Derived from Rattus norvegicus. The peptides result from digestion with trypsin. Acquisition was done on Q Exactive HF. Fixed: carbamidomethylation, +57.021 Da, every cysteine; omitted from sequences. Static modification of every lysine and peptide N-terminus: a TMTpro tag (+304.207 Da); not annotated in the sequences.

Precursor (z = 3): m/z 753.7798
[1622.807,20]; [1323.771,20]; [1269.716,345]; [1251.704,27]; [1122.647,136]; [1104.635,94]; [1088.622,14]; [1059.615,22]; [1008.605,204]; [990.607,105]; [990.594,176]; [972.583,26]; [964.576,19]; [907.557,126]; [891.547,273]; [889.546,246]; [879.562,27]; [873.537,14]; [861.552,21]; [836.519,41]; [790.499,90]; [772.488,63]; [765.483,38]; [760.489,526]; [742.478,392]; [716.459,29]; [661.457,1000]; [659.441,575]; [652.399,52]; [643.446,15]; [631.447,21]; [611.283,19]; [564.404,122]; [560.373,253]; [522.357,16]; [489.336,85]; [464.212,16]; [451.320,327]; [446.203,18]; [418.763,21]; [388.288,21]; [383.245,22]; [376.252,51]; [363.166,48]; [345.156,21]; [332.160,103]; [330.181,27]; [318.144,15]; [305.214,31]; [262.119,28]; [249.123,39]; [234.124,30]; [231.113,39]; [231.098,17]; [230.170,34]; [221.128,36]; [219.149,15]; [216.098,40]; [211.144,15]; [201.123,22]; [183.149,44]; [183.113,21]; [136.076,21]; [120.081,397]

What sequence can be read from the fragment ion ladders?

The neutral mass calculated from the precursor m/z 753.7798 and charge 3+ is 2258.318 Da.

Here is the y series, read from the C-terminus and starting from water plus a proton (19.018):
y1 451.320: +432.302 = K(+304.21)
y2 564.404: +113.084 = L/I
y3 661.457: +97.053 = P
y4 790.499: +129.042 = E
y5 891.547: +101.048 = T
y6 990.607: +99.060 = V
From the last y ion to the intact peptide (MH+): 1268.72 = a stretch of undetermined residues

Reading the b ions from the N-terminus, with a proton (1.007) as the start:
b1 376.252: +375.245 = A with the terminal +304.21
b2 489.336: +113.084 = L/I
b3 560.373: +71.037 = A
b4 659.441: +99.068 = V
b5 760.489: +101.048 = T
b6 907.557: +147.068 = F
b7 1008.605: +101.048 = T
b8 1122.647: +114.042 = N
b9 1269.716: +147.069 = F

The assignment is ALAVTFTNFVTEPLK, and calculation gives its mass as 2258.317 Da. The ladders do not distinguish L from I.

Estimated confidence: 0.99
Peaks accounted for: F immonium = 120.081, internal VT-H2O = 183.113, internal PL-CO = 183.149, internal VT = 201.123, internal PL = 211.144, internal TN = 216.098, internal TF-CO = 221.128, internal TE = 231.098, internal TF-H2O = 231.113, internal NF-CO = 234.124, internal TF = 249.123, internal NF = 262.119, tag ion = 305.214, internal FTN-H2O = 345.156, internal FTN = 363.166, b1 = 376.252, y1 = 451.320, internal TFTN = 464.212, b2 = 489.336, b3 = 560.373, y2 = 564.404, a4 = 631.447, y3-H2O = 643.446, b4 = 659.441, y3 = 661.457, b5-H2O = 742.478, b5 = 760.489, y4-H2O = 772.488, y4 = 790.499, y5-H2O = 873.537, a6 = 879.562, b6-H2O = 889.546, y5 = 891.547, b6 = 907.557, b7-H2O = 990.594, y6 = 990.607, b7 = 1008.605, b8-H2O = 1104.635, b8 = 1122.647, b9 = 1269.716